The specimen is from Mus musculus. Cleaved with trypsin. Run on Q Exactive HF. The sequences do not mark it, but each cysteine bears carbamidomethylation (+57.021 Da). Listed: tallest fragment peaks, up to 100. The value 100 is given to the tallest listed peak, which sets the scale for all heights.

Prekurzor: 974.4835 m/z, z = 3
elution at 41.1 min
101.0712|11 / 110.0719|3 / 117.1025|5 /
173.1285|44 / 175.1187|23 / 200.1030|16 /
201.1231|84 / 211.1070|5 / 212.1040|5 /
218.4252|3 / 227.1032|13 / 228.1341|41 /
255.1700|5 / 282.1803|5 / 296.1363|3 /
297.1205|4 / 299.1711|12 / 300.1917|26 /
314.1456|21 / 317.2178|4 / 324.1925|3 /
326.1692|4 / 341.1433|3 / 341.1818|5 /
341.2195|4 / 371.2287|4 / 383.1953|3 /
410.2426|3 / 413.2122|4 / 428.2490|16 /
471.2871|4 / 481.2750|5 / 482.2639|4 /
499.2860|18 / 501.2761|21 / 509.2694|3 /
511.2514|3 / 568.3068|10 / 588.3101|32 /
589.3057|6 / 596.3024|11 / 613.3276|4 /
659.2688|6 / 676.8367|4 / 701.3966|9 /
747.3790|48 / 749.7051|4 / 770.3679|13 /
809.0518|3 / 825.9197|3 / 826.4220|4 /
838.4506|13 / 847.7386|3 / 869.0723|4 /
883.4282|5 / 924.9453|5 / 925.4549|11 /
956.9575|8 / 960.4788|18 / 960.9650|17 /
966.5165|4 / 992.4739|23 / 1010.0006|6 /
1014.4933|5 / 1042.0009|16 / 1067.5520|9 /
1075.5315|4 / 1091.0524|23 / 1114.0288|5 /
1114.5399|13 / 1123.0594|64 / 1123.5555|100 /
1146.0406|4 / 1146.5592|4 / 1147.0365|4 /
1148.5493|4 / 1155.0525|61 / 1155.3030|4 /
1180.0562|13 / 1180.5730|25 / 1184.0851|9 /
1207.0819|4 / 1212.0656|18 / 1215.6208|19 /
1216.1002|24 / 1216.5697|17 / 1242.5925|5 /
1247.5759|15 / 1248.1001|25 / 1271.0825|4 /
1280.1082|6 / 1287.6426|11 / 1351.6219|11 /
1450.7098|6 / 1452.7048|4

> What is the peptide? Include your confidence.
SLVQANPEVAM(+15.99)DSIVHM(+15.99)TQHISPTQR
Confidence in the match: 99%
Other possibilities: none

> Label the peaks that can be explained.
| m/z | ion |
|---|---|
| 101.0712 | imm(Q) |
| 110.0719 | imm(H) |
| 173.1285 | a2 |
| 175.1187 | y1 |
| 201.1231 | b2 |
| 282.1803 | b3-H2O |
| 299.1711 | int. VQA |
| 300.1917 | b3 |
| 314.1456 | int. QAN |
| 326.1692 | int. PEV |
| 341.1433 | int. NPE |
| 341.2195 | int. LVQ |
| 410.2426 | b4-H2O |
| 413.2122 | int. VQAN |
| 428.2490 | b4 |
| 481.2750 | b5-H2O |
| 482.2639 | b5-NH3 |
| 499.2860 | b5 |
| 501.2761 | y4 |
| 588.3101 | y5 |
| 596.3024 | b6-NH3 |
| 613.3276 | b6 |
| 659.2688 | int. PEVAM(+15.99)D |
| 701.3966 | y6 |
| 825.9197 | y14++ |
| 826.4220 | y14++ iso1 |
| 838.4506 | y7 |
| 883.4282 | y15++ |
| 956.9575 | y16++ |
| 966.5165 | y8 |
| 992.4739 | y17++ |
| 1010.0006 | y18-CH4SO++ |
| 1042.0009 | y18++ |
| 1067.5520 | y9 |
| 1123.0594 | y20-CH4SO++ |
| 1123.5555 | y20-CH4SO++ iso1 |
| 1146.0406 | y20-H2O++ |
| 1155.0525 | y20++ |
| 1212.0656 | y21++ |
| 1247.5759 | y22++ |
| 1450.7098 | y12 |

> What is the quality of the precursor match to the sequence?
Calculated m/z 974.4797 implies an error of +3.9 ppm.